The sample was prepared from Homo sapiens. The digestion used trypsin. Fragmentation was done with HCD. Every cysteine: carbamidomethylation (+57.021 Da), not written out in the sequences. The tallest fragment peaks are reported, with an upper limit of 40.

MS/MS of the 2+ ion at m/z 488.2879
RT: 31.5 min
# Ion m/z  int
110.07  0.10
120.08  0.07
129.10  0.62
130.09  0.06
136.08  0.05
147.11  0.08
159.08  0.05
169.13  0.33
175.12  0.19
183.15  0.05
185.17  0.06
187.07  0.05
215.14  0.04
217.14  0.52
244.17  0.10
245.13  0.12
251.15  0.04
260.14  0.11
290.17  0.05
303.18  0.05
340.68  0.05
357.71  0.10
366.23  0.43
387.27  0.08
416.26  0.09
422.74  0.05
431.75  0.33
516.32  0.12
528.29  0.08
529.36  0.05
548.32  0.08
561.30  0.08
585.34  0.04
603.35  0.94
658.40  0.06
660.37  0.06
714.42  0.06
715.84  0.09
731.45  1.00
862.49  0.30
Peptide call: IMKSEVLR
ID confidence: 0.99
PTMs: none | Formula: C42H78N12O12S | Bond coverage: 6 of 7
Labelled peaks: 175.12 is y1 | 217.14 is a2 | 245.13 is b2 | 260.14 is internal-MK | 357.71 is y6-NH3++ | 366.23 is y6++ | 387.27 is y3 | 422.74 is y7-H2O++ | 431.75 is y7++ | 516.32 is y4 | 585.34 is y5-H2O | 603.35 is y5 | 714.42 is y6-NH3 | 731.45 is y6 | 862.49 is y7